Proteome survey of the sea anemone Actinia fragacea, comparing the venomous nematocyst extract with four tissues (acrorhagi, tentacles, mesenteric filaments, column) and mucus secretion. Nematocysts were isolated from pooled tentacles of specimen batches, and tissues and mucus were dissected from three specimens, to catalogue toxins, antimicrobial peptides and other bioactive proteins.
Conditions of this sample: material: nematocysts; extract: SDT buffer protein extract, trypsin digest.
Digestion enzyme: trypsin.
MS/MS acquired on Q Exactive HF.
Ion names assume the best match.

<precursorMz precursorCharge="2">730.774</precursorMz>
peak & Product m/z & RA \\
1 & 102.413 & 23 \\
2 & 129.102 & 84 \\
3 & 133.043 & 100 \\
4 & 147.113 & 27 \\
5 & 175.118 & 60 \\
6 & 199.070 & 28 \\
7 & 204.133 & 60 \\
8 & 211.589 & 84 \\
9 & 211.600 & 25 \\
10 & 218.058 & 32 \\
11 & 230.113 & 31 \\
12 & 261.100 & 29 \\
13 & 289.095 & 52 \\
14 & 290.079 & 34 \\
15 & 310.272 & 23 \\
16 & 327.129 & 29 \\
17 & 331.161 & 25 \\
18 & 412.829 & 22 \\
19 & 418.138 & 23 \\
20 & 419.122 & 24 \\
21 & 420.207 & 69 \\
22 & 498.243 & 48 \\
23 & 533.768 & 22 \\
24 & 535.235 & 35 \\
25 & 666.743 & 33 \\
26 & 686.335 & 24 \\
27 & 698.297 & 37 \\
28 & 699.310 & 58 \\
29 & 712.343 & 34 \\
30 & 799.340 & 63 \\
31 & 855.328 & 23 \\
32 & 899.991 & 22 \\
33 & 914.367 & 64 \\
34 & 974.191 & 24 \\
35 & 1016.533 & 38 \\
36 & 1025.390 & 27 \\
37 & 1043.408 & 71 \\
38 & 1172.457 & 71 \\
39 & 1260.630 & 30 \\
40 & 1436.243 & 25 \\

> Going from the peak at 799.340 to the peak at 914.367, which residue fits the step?
The match is aspartate (D): gap 115.027, residue mass 115.027.

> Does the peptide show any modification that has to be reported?
Yes. Reportable: carbamidomethylation on C3.

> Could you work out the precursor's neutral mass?
That works out to 1459.533 Da: (m/z − 1.00728) × 2.

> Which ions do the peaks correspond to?
m/z 147.113: y1
m/z 204.133: y2
m/z 420.207: y4
m/z 535.235: y5
m/z 698.297: y6
m/z 799.340: y7
m/z 914.367: y8
m/z 1043.408: y9
m/z 1172.457: y10
m/z 666.743: y11^2
m/z 289.095: b3
m/z 418.138: b4
m/z 129.102: y1-H2O
m/z 1025.390: y9-H2O
m/z 261.100: a3
m/z 218.058: int. GC[+57.0215]
m/z 290.079: int. C[+57.0215]E
m/z 419.122: int. C[+57.0215]EE
m/z 133.043: imm C(cam)

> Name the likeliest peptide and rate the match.
AGC[+57.0215]EEDTYDSEGK
How sure: probable

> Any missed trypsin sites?
It has none.

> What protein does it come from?
Gelsolin, cytoplasmic-like (LOC116290617, A0A6P8HEW3, Actinia tenebrosa), residues 503 to 515.

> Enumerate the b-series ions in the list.
b3 and b4.